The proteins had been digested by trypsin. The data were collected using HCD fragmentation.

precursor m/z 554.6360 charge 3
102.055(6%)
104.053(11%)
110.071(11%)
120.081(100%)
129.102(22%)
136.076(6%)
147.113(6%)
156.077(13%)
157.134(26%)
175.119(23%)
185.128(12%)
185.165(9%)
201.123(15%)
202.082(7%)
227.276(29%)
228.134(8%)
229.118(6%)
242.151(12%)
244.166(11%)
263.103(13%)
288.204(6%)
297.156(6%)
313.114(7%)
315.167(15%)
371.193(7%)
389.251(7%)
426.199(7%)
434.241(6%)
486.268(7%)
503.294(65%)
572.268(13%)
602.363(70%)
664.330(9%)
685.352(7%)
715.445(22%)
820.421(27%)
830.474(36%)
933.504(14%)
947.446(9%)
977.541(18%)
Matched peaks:
* 175.119 = y1
* 288.204 = y2
* 389.251 = y3
* 503.294 = y4
* 602.363 = y5
* 715.445 = y6
* 830.474 = y7
* 977.541 = y8
* 242.151 = b2
* 371.193 = b3
* 572.268 = b5
* 685.352 = b6
* 947.446 = b8
* 486.268 = y4-NH3
* 201.123 = internal-SL
* 202.082 = internal-NS
* 229.118 = internal-DI
* 263.103 = internal-FD
* 297.156 = internal-NSL-H2O
* 315.167 = internal-NSL
* 102.055 = imm(E)
* 120.081 = imm(F)
Ranking: {"LQENSLFDIVNTIR": 0.99}
PTMs: none
Chemical formula: C73H120N20O24
Calculated mass: 1660.8784 Da
Backbone bonds with an ion: 11 of 13
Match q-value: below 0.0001
Precursor neutral mass: 1660.886 Da
Stretches of unproven order: L1-Q2, N4-S5